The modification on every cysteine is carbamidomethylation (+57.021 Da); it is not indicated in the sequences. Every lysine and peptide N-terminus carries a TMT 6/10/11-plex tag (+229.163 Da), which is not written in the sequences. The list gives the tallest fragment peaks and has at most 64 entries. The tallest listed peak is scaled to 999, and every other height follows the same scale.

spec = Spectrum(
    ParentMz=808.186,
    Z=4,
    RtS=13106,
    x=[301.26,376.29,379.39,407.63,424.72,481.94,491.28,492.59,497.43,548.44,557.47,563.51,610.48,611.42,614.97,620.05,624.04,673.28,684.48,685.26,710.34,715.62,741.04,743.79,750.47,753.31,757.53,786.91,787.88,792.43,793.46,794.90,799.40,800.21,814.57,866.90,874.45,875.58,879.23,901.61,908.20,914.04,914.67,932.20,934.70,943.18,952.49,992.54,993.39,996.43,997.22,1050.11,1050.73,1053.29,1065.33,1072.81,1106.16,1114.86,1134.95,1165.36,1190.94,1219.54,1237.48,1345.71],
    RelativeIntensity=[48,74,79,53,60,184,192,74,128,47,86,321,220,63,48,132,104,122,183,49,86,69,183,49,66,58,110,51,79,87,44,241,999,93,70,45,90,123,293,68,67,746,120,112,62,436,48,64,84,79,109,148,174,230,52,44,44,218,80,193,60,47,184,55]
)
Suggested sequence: APVIM(ox)GSTEDVQEFLEIYNKDK
Confidence: 0.99
PTMs: oxidation on M5
Elemental formula: C136[13C]12H236N29[15N]3O45S
Share of listed intensity explained: 50%
Protein match: Fructose-1,6-bisphosphatase 1 (Fbp1, P19112)
Location: 315-336
Species: Rattus norvegicus
Observed mass: 3228.715 Da
Marked peaks:
m/z 376.29: y1
m/z 491.28: y2
m/z 481.94: y4²⁺
m/z 563.51: y5²⁺
m/z 620.05: y6²⁺
m/z 684.48: y7²⁺
m/z 741.04: y8²⁺
m/z 879.23: y10²⁺
m/z 943.18: y11²⁺
m/z 992.54: y12²⁺
m/z 1050.11: y13²⁺
m/z 1114.86: y14²⁺
m/z 1165.36: y15²⁺
m/z 1237.48: y17²⁺
m/z 874.45: y18³⁺
m/z 301.26: b1
m/z 497.43: b3
m/z 610.48: b4
m/z 757.53: b5
m/z 814.57: b6
m/z 901.61: b7
m/z 624.04: b10²⁺
m/z 1345.71: b11
m/z 673.28: b11²⁺
m/z 875.58: b14²⁺
m/z 932.20: b15²⁺
m/z 1053.29: b17²⁺
m/z 611.42: b4 isotope

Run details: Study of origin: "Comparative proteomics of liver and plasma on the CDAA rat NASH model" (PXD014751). The specimen is from Rattus norvegicus. Conditions of this sample: strain: Han Wistar (RjHan:WI); time: 12 weeks on diet; diet: CDAA and CSAA animals mixed in one TMT plex. Protease for the digest: trypsin. Instrument: Orbitrap Fusion Lumos (fragmentation by CID). Low-resolution MS/MS; allow 0.5 m/z on fragment masses.